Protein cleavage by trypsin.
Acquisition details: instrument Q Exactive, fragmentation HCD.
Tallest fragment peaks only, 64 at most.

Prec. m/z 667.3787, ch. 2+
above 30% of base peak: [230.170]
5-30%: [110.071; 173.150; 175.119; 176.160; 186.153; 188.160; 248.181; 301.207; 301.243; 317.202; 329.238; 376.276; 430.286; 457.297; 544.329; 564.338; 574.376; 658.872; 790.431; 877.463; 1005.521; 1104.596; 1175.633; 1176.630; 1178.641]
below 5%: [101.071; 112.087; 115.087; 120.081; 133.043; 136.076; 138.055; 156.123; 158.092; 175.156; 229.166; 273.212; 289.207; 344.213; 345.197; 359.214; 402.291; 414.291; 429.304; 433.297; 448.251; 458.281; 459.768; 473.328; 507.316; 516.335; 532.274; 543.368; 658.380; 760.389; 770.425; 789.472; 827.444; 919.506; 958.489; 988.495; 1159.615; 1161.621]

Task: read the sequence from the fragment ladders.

Neutral mass 1332.743 Da (precursor m/z 667.3787, 2+).

Series: y; read from: C-terminus; start: water plus a proton (19.018):
y1 376.276: +357.258 = K(+229.16)
y2 507.316: +131.040 = M
y3 564.338: +57.022 = G
y5 790.431: +226.093 = perhaps E + P (order unknown)
y6 877.463: +87.032 = S
y7 1005.521: +128.058 = Q
What is left from the last y ion to MH+: 328.23 = V with the terminal +229.16

The b series is read from the N-terminus and starts from a proton (1.007):
b1 329.238: +328.231 = V with the terminal +229.16
b2 457.297: +128.059 = Q
b3 544.329: +87.032 = S
b5 770.425: +226.096 = perhaps E + P (order unknown)
b6 827.444: +57.019 = G
b7 958.489: +131.045 = M
Delta mass, final b ion to full peptide (MH+ minus water): 357.25 = K(+229.16)

These singly charged ions give only part of the sequence: (+229.16)-VQS{226.096}GMK(+229.16).

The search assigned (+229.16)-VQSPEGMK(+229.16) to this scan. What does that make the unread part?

226.096: PE, 226.095 by calculation
Peptide mass: 1332.748 Da (calculated).

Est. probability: 0.99
What each peak is: imm. Q at 101.07 | tag ion at 230.17 | a1 at 301.24 | b1 at 329.24 | y1 at 376.28 | a2 at 429.30 | b2 at 457.30 | y2 at 507.32 | a3 at 516.34 | b3 at 544.33 | y3 at 564.34 | precursor-H2O^2 at 658.38 | precursor-NH3^2 at 658.87 | b5 at 770.43 | y5 at 790.43 | b6 at 827.44 | y6 at 877.46 | b7 at 958.49 | y7-NH3 at 988.50 | y7 at 1005.52